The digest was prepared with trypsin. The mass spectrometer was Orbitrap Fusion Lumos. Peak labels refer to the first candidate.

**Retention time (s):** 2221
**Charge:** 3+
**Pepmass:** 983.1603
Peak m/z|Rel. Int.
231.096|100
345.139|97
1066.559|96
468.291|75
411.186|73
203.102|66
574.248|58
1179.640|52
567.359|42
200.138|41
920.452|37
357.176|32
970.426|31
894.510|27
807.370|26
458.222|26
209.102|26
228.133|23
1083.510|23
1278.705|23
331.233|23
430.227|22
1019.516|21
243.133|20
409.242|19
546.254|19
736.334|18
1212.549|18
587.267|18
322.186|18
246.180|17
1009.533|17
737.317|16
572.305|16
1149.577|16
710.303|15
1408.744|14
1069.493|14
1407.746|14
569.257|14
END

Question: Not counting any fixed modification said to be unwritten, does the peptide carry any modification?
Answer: Yes, it is modified: oxidation on M8.

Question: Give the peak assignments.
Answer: 331.233 [y3 +AIK], 468.291 [y4 +H], 567.359 [y5 +V], 894.510 [y8 +NNV], 1009.533 [y9 +D], 1066.559 [y10 +G], 1179.640 [y11 +L], 1278.705 [y12 +V], 1407.746 [y13 +E], 231.096 [b2 +TE], 345.139 [b3 +N], 458.222 [b4 +I], 587.267 [b5 +E], 569.257 [b5-H2O], 203.102 [a2], 430.227 [a4], 200.138 [internal NI-CO], 209.102 [internal HA], 228.133 [internal NI], 243.133 [internal IE], 322.186 [internal HAI], 357.176 [internal ENI], 1408.744 [y13 13C]

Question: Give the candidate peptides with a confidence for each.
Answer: TENIEILM[+15.9949]NHDTLEVLGDNNVVHAIK
Chance of being right: 99%

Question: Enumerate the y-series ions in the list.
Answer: y3, y4, y5, y8, y9, y10, y11, y12 and y13.